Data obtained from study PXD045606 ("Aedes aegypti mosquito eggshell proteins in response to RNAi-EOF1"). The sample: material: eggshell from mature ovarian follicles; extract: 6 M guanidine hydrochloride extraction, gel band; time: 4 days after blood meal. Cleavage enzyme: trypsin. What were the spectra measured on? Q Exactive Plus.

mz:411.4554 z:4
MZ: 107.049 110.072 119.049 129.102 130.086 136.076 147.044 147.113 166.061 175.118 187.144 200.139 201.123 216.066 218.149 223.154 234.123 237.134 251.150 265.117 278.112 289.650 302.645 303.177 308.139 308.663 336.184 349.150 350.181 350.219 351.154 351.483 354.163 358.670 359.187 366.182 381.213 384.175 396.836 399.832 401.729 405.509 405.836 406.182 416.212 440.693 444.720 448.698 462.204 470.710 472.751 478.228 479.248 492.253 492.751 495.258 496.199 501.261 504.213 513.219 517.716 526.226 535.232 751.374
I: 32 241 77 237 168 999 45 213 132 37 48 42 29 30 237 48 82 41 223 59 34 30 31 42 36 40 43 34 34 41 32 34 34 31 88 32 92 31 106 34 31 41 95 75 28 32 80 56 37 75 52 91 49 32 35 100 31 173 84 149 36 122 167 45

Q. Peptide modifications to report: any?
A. Yes. On the peptide: oxidation on M10.

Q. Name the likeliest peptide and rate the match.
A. IHVEHTLNGM(+15.99)NYAK
Match probability: 0.99

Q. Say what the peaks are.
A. 147.113 is y1, 218.149 is y2, 381.213 is y3, 495.258 is y4, 251.150 is b2, 350.219 is b3, 308.663 is b5²⁺, 359.187 is b6²⁺, 472.751 is b8²⁺, 501.261 is b9²⁺, 129.102 is y1-H2O, 130.086 is y1-NH3, 200.139 is y2-H2O, 201.123 is y2-NH3, 478.228 is y4-NH3, 350.181 is b6-H2O²⁺, 492.253 is b9-H2O²⁺, 492.751 is b9-NH3²⁺, 223.154 is a2, 237.134 is HV internal, 278.112 is NY internal, 349.150 is NYA internal, 110.072 is imm(H), 136.076 is imm(Y)

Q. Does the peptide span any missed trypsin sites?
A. It has none.

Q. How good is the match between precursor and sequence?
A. Against the calculated m/z of 411.4556, the error is -0.5 ppm.

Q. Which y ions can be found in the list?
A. y1, y2, y3 and y4.

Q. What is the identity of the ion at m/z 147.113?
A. The ion observed at m/z 147.113 is y1. It represents the last residue (K), charge 1+.